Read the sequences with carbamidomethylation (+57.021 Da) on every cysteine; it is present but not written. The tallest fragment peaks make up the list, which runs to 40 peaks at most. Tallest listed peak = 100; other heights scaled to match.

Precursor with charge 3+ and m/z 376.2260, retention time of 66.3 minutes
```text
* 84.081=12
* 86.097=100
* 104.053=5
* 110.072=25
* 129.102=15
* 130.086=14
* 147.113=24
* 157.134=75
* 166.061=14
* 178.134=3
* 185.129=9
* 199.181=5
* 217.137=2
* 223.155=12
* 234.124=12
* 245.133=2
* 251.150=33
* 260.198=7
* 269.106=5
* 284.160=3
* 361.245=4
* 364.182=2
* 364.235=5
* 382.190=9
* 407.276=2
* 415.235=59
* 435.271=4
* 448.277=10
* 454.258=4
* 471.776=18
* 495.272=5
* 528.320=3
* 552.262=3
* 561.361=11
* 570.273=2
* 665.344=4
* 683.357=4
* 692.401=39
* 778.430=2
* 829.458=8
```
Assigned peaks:
86.097 → imm(L/I)
157.134 → a2
415.235 → y7 2+
692.401 → y6
251.150 → internal LH
110.072 → imm(H)
147.113 → y1
471.776 → y8 2+
129.102 → y1-H2O
130.086 → y1-NH3
84.081 → imm(K-NH3)
223.155 → internal LH-CO
561.361 → y5
448.277 → y4
382.190 → internal LHM
185.129 → b2
829.458 → y7
260.198 → y2
364.235 → internal ILH
104.053 → imm(M)
269.106 → internal HM
495.272 → internal ILHM
361.245 → y3
435.271 → b4
528.320 → y9 2+
245.133 → internal ML
407.276 → a4
217.137 → internal ML-CO
Assignment: AILHMLSTLK (confidence 99%)
PTMs: none | Explained intensity: 90% | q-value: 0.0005

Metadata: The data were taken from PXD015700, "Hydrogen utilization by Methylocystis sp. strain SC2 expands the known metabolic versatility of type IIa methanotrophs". The analysed material came from Methylocystis hydrogenophila. Conditions of this sample: strain: SC2; material: cells. Digestion was done with trypsin. Data were collected on Q Exactive.